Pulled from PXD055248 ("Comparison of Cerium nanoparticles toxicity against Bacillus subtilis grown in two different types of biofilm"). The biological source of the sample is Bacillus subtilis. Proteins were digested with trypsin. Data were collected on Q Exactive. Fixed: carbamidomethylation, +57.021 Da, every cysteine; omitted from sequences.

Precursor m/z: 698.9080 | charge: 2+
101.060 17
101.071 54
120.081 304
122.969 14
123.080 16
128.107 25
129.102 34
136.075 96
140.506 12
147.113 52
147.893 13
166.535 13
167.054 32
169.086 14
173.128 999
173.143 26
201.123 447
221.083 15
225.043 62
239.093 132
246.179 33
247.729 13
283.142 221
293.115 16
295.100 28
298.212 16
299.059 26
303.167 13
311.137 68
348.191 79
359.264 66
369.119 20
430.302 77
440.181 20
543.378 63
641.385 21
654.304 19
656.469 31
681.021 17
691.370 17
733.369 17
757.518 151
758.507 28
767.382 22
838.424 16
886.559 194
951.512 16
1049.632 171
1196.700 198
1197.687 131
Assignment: TVFYETLLALVK (0.99)
Mods: none | Formula: C68H109N13O18 | Calculated mass: 1395.8014 Da | Precursor mass error: +0.1 ppm | Cleavages seen: 9 of 11 | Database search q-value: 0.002 | Species: Bacillus subtilis | Neutral mass: 1395.801 Da | Order not fixed by the main ion series: T1-V2
Peak labels: 147.113 -> y1 | 246.179 -> y2 | 359.264 -> y3 | 430.302 -> y4 | 656.469 -> y6 | 757.518 -> y7 | 886.559 -> y8 | 1049.632 -> y9 | 1196.700 -> y10 | 201.123 -> b2 | 348.191 -> b3 | 129.102 -> y1-H2O | 173.128 -> a2 | 283.142 -> int(FY-CO) | 293.115 -> int(YE) | 298.212 -> int(LLA) | 311.137 -> int(FY) | 440.181 -> int(FYE) | 120.081 -> F immonium | 136.075 -> Y immonium